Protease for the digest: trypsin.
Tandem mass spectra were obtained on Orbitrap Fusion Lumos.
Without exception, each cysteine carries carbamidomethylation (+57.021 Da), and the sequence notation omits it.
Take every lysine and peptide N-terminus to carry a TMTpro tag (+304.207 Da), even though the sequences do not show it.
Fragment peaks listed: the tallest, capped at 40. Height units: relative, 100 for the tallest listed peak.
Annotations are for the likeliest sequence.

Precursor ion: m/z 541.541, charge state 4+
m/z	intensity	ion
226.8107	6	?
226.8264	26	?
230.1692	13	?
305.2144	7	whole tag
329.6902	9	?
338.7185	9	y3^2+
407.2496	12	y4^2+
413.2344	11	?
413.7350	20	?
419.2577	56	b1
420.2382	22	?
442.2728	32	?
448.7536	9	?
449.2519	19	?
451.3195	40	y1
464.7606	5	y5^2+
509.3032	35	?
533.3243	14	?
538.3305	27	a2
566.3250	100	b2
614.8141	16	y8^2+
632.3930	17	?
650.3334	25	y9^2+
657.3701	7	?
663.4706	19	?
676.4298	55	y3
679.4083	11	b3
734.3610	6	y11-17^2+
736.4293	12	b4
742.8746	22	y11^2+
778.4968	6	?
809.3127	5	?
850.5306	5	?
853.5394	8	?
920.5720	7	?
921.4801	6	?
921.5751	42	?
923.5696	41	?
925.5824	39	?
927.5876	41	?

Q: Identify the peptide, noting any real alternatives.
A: NFIGQADNADHPQK
Estimated probability: 0.99

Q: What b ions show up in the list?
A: b1, b2, b3 and b4.